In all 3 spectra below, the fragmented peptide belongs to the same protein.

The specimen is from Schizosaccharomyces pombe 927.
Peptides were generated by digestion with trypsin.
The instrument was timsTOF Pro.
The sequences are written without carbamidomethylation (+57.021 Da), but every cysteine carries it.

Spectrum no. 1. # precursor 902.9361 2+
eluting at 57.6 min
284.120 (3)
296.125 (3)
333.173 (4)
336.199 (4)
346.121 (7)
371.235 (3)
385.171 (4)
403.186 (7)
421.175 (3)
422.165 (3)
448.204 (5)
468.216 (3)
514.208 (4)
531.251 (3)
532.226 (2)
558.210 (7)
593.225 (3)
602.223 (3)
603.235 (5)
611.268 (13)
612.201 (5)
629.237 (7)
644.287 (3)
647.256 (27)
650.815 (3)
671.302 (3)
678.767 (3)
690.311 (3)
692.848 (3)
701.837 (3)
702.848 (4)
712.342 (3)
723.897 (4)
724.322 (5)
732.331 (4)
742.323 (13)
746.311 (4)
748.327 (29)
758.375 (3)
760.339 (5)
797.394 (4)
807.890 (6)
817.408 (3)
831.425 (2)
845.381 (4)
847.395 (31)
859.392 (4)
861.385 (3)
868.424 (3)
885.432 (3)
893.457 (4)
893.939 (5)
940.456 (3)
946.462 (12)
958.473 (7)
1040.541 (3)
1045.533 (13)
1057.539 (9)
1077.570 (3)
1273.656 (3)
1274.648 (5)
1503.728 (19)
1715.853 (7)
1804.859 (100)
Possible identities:
- ATETEDIVVVHYDGEK 0.99
Fragment matches:
284.12	b3-H2O
333.17	y3
385.17	b4-H2O
403.19	b4
448.20	y4
514.21	b5-H2O
532.23	b5
611.27	y5
629.24	b6-H2O
647.26	b6
692.85	y12-H2O²⁺
701.84	y12²⁺
742.32	b7-H2O
748.33	y6
760.34	b7
807.89	y14-H2O²⁺
847.40	y7
859.39	b8
893.94	precursor-H2O²⁺
940.46	b9-H2O
946.46	y8
958.47	b9
1045.53	y9
1057.54	b10
1273.66	y11
1503.73	y13
1804.86	precursor

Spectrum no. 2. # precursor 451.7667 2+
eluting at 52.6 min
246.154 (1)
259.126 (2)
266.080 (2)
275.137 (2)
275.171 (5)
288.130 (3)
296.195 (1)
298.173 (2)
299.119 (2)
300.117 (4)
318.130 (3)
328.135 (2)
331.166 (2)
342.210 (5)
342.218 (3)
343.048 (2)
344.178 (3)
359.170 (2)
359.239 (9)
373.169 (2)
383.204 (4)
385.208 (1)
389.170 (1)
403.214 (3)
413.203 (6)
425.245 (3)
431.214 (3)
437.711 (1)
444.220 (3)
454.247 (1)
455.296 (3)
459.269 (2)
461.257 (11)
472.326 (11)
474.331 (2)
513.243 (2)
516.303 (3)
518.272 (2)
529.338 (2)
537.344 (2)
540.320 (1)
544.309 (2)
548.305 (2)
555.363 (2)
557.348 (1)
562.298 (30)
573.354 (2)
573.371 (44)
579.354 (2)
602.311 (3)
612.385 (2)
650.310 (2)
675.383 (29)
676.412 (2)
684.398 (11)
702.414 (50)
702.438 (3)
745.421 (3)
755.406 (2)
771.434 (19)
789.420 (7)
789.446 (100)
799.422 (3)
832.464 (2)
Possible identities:
- LSETLLAR 0.99
Fragment matches:
246.15	y2
300.12	int SET-H2O
318.13	int SET
342.21	y3-NH3
359.24	y3
413.20	b4-H2O
431.21	b4
455.30	y4-NH3
472.33	y4
555.36	y5-H2O
573.37	y5
684.40	y6-H2O
702.41	y6
771.43	y7-H2O
789.45	y7

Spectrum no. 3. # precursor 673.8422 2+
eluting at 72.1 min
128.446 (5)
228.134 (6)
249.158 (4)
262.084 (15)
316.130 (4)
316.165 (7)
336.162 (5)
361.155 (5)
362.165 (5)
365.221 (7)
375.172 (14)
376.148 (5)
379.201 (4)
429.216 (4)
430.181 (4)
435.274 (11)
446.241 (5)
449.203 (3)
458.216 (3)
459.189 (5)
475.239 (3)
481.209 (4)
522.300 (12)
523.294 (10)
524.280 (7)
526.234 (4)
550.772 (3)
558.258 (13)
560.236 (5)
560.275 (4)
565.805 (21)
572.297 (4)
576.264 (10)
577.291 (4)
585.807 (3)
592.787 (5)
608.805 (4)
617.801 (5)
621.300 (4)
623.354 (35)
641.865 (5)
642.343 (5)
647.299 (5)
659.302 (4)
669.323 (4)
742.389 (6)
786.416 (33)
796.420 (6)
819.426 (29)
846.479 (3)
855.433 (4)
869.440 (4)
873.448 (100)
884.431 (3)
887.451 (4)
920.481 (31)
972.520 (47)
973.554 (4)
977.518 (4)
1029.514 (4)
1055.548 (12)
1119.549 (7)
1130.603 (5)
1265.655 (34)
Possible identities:
- LNM[Oxidation]VSYTSFLR 0.99
Fragment matches:
228.13	b2
262.08	int NM[Oxidation]
361.16	int NM[Oxidation]V
375.17	b3
435.27	y3
522.30	y4
560.28	y9²⁺
623.35	y5
786.42	y6
855.43	y7-H2O
873.45	y7
972.52	y8
1055.55	y9-CH4SO
1119.55	y9

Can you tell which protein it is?
BAG family molecular chaperone regulator 1B (bag102, O59739).

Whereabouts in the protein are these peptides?
ATETEDIVVVHYDGEK (35-50), LNMVSYTSFLR (60-70), LSETLLAR (158-165).

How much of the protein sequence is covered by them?
35 of 206 residues (17%).